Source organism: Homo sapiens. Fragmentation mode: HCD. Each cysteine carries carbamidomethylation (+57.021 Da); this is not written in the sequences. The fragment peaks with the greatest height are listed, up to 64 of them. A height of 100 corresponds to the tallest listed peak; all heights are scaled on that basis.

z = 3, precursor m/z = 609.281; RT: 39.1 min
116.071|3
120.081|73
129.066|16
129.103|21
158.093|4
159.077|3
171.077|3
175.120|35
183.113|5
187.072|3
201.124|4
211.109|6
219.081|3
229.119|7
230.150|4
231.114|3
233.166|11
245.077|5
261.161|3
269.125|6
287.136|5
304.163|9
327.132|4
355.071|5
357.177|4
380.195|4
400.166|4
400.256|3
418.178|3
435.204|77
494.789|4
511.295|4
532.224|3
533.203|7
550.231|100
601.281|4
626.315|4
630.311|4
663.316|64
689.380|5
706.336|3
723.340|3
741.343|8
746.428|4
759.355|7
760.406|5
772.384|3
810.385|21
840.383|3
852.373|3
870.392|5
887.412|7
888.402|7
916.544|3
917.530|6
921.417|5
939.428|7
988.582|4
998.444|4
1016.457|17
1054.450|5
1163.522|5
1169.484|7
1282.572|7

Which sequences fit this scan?
GAEGTKLDDEFLDMER
Confidence: confident, 99%
Other possibilities: -

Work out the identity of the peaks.
120.081 imm(F), 129.066 b2, 158.093 y1-NH3, 159.077 int(GT), 175.120 y1, 187.072 int(EG), 201.124 int(LD-CO), 229.119 int(LD), 230.150 int(TK), 233.166 int(FL-CO), 245.077 int(DE), 261.161 int(FL), 287.136 y2-NH3, 304.163 y2, 400.256 int(GTKL), 418.178 y3-NH3, 435.204 y3, 532.224 y4-H2O, 533.203 y4-NH3, 550.231 y4, 663.316 y5, 772.384 b8, 810.385 y6, 840.383 y14-H2O²⁺, 870.392 b9-NH3, 887.412 b9, 921.417 y7-H2O, 939.428 y7, 998.444 b10-H2O, 1016.457 b10, 1054.450 y8, 1163.522 b11, 1169.484 y9, 1282.572 y10

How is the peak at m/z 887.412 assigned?
The ion b9 accounts for m/z 887.412: the first 9 residues (GAEGTKLDD), charge 1+.

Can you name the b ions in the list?
b2, b8, b9, b10 and b11.